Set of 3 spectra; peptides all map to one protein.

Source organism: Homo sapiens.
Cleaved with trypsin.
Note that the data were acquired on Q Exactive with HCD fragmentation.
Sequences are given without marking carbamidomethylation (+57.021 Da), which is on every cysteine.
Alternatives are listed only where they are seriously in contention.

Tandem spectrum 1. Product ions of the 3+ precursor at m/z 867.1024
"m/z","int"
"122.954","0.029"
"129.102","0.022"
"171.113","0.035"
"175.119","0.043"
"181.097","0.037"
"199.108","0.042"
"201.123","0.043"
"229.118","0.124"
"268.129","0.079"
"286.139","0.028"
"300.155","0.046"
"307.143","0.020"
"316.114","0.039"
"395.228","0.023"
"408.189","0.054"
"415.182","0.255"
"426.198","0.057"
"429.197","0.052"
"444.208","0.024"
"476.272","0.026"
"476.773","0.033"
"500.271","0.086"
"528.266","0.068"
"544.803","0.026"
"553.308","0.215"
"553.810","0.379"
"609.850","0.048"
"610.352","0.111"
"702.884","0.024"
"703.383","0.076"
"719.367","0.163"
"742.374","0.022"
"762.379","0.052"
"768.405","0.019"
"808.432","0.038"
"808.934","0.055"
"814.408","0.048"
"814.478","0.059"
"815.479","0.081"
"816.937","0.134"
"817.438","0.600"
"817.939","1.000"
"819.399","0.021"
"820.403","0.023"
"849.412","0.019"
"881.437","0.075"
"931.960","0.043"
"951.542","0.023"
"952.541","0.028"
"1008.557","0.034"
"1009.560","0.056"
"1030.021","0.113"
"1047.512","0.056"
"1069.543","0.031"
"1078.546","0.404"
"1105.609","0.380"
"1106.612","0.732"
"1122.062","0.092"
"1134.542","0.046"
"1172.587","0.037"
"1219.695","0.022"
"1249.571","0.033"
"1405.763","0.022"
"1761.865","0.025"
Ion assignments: 129.102 y1-18, 307.143 y2, 408.189 y3, 426.198 b5-18, 444.208 b5, 719.367 b8-18, 762.379 y7, 814.408 y24^3+, 849.412 y8, 881.437 y17^2+, 931.960 y18^2+, 1030.021 y20^2+, 1047.512 y10, 1069.543 y21-18^2+, 1078.546 y21^2+, 1122.062 y22^2+, 1134.542 y11, 1172.587 y23^2+, 1249.571 y12, 1761.865 y17
Putative IDs:
#1 GTPTSPPVTPSSLKDSPTSPASVTCK - 0.99

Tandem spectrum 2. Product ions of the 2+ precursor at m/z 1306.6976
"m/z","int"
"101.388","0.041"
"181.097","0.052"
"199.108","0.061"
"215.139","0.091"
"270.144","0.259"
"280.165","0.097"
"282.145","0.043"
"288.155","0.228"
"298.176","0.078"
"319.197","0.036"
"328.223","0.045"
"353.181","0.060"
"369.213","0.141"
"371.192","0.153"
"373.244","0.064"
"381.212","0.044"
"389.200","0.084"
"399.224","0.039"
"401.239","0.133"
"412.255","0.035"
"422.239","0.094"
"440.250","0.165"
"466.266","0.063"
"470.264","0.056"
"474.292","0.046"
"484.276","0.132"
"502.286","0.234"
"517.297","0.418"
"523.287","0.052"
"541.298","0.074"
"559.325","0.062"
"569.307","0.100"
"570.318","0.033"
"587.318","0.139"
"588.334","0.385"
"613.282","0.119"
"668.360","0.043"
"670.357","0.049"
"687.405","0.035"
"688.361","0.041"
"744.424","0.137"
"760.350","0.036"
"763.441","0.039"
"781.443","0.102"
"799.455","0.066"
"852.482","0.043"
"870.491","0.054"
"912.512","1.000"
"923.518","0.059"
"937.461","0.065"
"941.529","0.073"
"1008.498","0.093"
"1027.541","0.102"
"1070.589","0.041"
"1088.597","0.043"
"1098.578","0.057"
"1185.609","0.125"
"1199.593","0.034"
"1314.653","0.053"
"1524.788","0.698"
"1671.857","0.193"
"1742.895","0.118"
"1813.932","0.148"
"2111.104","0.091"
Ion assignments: 181.097 int TP-18, 199.108 int TP, 215.139 int IT, 270.144 b3-18, 280.165 int PTV-18, 288.155 b3, 298.176 int PTV, 319.197 y3, 328.223 int LIT, 369.213 int PTVA, 371.192 int APTT, 373.244 a4, 399.224 int TPTV, 401.239 b4, 440.250 int PTVAA, 474.292 a5, 484.276 b5-18, 502.286 b5, 517.297 y5, 570.318 y6-18, 587.318 int PTVAAF, 588.334 y6, 613.282 int PLESAD, 687.405 y7, 744.424 y8, 781.443 b8-18, 799.455 b8, 852.482 b9-18, 870.491 b9, 912.512 y10, 923.518 b10-18, 941.529 b10, 1027.541 y11, 1070.589 b11-18, 1088.597 b11, 1098.578 y12, 1185.609 y13, 1314.653 y14, 1524.788 y16, 1671.857 y17, 1742.895 y18, 1813.932 y19, 2111.104 y22
Putative IDs:
#1 SSLITPTVAAFPLESADPAGVAPTTAK - 0.99

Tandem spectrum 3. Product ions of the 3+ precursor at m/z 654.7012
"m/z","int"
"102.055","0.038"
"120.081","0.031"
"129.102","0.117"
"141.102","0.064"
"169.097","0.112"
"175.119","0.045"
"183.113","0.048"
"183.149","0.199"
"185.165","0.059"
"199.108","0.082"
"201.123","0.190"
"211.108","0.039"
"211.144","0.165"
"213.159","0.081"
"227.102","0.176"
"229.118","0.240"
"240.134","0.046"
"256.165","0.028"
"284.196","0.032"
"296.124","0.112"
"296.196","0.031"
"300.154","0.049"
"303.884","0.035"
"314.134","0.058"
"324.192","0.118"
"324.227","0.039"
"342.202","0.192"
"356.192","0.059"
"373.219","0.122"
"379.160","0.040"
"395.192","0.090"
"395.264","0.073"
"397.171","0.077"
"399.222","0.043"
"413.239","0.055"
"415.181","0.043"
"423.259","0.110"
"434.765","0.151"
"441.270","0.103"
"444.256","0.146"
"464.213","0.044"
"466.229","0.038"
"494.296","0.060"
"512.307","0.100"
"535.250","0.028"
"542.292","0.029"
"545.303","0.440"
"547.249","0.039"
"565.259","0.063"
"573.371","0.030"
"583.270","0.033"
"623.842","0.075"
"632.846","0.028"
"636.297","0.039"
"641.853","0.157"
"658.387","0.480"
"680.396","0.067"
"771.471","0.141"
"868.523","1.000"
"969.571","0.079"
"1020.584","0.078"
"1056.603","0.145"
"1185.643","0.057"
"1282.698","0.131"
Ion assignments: 102.055 a1, 141.102 int AP-28, 169.097 int AP, 175.119 y1, 183.149 int PI-28, 185.165 int VL-28, 199.108 int TP, 201.123 a2, 211.108 b2-18, 211.144 int PI, 213.159 int VL, 227.102 int PE, 229.118 b2, 240.134 int APA, 284.196 int LVA, 296.124 int PES-18, 314.134 int PES, 324.192 b3-18, 324.227 int PII, 342.202 b3, 356.192 y3-17, 373.219 y3, 395.192 int PAPE, 399.222 int STPI, 415.181 int PEST, 423.259 b4-18, 434.765 y8^2+, 441.270 b4, 444.256 y4, 494.296 b5-18, 512.307 b5, 545.303 y5, 583.270 int PAPEST, 632.846 y12-18^2+, 641.853 y12^2+, 658.387 y6, 680.396 b7, 771.471 y7, 868.523 y8, 969.571 y9, 1056.603 y10, 1185.643 y11, 1282.698 y12
Putative IDs:
#1 EVLVAPAPESTPIITAPTR - 0.99

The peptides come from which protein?
Nascent polypeptide-associated complex subunit alpha, muscle-specific form (NACA, E9PAV3).